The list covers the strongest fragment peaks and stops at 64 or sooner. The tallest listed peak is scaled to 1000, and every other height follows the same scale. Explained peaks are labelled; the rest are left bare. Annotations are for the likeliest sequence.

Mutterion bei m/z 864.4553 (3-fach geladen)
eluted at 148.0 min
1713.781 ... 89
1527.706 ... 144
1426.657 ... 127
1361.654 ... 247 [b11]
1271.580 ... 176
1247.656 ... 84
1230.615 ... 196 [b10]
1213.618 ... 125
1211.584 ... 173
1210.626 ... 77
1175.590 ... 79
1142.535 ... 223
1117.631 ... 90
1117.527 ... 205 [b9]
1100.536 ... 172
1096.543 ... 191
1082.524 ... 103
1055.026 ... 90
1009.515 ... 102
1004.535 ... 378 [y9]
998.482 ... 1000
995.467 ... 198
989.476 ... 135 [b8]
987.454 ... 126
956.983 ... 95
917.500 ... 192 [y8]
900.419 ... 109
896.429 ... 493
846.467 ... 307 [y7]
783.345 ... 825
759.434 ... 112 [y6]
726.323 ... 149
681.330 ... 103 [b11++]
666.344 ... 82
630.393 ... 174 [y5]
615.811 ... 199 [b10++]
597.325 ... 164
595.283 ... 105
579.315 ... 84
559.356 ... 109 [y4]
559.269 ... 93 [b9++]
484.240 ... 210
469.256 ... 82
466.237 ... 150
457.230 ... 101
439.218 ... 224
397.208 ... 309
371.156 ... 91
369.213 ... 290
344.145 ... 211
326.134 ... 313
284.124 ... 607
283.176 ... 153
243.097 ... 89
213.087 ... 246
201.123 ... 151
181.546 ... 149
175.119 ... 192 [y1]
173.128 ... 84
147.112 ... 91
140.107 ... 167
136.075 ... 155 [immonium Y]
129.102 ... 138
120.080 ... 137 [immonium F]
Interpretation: IFYHPETTQLMILSASEATVK(prop)R 90%
Molecular formula: C117H187N29O35S; Error: -0.9 ppm; Backbone bonds with an ion: 11 of 21; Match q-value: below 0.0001; Protein: RNA-binding protein FXR1 (FXR1, P51114); Position in protein: 159-180; Protein's organism: Homo sapiens; Observed mass: 2590.344 Da; Order not fixed by the main ion series: I1-T8, T19-K21

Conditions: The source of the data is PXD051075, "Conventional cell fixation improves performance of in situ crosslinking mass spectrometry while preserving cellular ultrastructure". The study covers Escherichia coli and Homo sapiens. The sample was digested using trypsin. Acquisition details: instrument Orbitrap Eclipse, fragmentation HCD.